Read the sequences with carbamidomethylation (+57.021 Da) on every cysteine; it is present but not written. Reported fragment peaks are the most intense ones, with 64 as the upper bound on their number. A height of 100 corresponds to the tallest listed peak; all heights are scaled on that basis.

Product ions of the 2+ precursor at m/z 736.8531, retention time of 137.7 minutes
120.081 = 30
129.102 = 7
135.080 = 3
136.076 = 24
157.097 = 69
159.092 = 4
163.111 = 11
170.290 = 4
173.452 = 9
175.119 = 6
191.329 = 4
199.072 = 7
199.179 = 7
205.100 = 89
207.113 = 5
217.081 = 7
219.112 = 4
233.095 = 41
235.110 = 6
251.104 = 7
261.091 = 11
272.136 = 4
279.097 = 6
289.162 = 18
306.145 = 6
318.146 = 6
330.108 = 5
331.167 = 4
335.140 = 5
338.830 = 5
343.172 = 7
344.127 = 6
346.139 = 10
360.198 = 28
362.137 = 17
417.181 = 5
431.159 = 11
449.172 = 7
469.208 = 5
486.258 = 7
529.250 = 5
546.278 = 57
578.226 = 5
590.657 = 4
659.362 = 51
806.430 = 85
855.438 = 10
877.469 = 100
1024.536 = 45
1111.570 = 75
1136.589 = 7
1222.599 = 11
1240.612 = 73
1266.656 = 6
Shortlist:
#1 TMESFAFLWAGGR - firm, 99%
Mods: none
Formula: C68H97N17O18S
Calculated mass: 1471.6918 Da
Mass error: -0.1 ppm
Species: Homo sapiens
Labelled peaks:
120.081 = 30 imm. F
129.102 = 7 n/a
135.080 = 3 n/a
136.076 = 24 n/a
157.097 = 69 n/a
159.092 = 4 imm. W
163.111 = 11 n/a
170.290 = 4 n/a
173.452 = 9 n/a
175.119 = 6 y1
191.329 = 4 n/a
199.072 = 7 int. ES-H2O
199.179 = 7 n/a
205.100 = 89 a2
207.113 = 5 int. SF-CO
217.081 = 7 int. ES
219.112 = 4 int. FA
233.095 = 41 b2
235.110 = 6 int. SF
251.104 = 7 n/a
261.091 = 11 int. ME
272.136 = 4 y3-NH3
279.097 = 6 n/a
289.162 = 18 y3
306.145 = 6 int. SFA
318.146 = 6 n/a
330.108 = 5 n/a
331.167 = 4 n/a
335.140 = 5 n/a
338.830 = 5 n/a
343.172 = 7 y4-NH3
344.127 = 6 b3-H2O
346.139 = 10 n/a
360.198 = 28 y4
362.137 = 17 b3
417.181 = 5 n/a
431.159 = 11 b4-H2O
449.172 = 7 b4
469.208 = 5 n/a
486.258 = 7 n/a
529.250 = 5 y5-NH3
546.278 = 57 y5
578.226 = 5 b5-H2O
590.657 = 4 n/a
659.362 = 51 y6
806.430 = 85 y7
855.438 = 10 n/a
877.469 = 100 y8
1024.536 = 45 y9
1111.570 = 75 y10
1136.589 = 7 n/a
1222.599 = 11 y11-H2O
1240.612 = 73 y11
1266.656 = 6 n/a

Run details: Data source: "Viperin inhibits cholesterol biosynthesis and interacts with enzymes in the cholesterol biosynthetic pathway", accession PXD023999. Sample source (organism): Homo sapiens. Sample conditions: strain: HEK293T; material: cells; genotype: 3x-FLAG empty vector; treatment: anti-FLAG pull-down; extract: anti-FLAG immunoprecipitation. Digestion enzyme: trypsin. Which instrument and fragmentation? Orbitrap Fusion and HCD.